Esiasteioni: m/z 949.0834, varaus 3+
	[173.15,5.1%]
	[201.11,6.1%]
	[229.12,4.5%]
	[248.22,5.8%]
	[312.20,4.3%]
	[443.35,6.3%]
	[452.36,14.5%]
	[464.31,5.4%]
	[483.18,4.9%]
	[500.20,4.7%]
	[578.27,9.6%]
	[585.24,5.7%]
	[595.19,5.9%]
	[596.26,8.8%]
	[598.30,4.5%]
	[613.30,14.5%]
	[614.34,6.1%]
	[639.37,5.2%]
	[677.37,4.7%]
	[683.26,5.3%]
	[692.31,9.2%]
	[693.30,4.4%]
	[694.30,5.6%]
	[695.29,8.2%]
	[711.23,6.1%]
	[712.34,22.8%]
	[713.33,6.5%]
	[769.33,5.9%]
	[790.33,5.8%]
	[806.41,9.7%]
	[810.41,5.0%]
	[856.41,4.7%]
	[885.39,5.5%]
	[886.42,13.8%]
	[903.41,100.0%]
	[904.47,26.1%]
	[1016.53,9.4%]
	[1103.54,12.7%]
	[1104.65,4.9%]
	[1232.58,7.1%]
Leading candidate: NGS(+79.97)DSGLVGSGSSISDLESLPNNNSETK - low, 50% or NGSDS(+79.97)GLVGSGSSISDLESLPNNNSETK - low, 40%
Positional isomers that this scan does not fully resolve.
Protein's organism: Mus musculus
Annotation for the leading candidate: 248.22: y2 | 452.36: y8++ | 464.31: y4 | 500.20: b6-H3PO4 | 578.27: y5 | 613.30: b7-H3PO4 | 614.34: b7-H3PO4 M+1 | 683.26: a7 | 692.31: y6 | 694.30: b7-NH3 | 711.23: b7 | 712.34: b8-H3PO4 | 713.33: b8-H3PO4 M+1 | 769.33: b9-H3PO4 | 806.41: y7 | 810.41: b8 | 856.41: b10-H3PO4 | 885.39: y8-H2O | 886.42: y8-NH3 | 903.41: y8 | 904.47: y8 M+1 | 1016.53: y9 | 1103.54: y10 | 1104.65: y10 M+1 | 1232.58: y11

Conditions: The sample was sourced from Mus musculus. Digested with trypsin. The measurements used Orbitrap Fusion Lumos as the mass spectrometer and HCD for fragmentation. Fragment masses are of low resolution, good to about 0.5 m/z.